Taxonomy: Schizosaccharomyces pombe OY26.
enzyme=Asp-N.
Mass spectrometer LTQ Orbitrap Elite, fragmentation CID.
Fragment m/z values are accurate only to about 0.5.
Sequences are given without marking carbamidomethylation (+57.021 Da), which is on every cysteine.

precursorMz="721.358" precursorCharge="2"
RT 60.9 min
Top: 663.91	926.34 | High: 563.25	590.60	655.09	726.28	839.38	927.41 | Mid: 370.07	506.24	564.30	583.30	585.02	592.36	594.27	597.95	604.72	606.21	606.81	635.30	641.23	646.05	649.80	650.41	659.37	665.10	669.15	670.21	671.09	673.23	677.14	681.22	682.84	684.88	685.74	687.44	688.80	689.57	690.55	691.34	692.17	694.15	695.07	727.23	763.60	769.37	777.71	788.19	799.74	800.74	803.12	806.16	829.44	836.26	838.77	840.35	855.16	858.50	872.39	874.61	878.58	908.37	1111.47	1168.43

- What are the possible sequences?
  1) DGTGGKSIYGSRFP 0.99

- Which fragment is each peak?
  370.07: b5-H2O+; 506.24: y4+; 563.25: y5+; 564.30: y5+ 13C; 585.02: y11++ or b7-H2O+; 663.91: y13++ or b13++; 726.28: y6+; 727.23: y6+ 13C; 839.38: y7+; 840.35: y7+ 13C; 926.34: y8+; 927.41: y8+ 13C; 1111.47: y10+; 1168.43: y11+

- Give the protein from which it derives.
  Peptidyl-prolyl cis-trans isomerase B (cyp4, O94273), residues 94 to 107.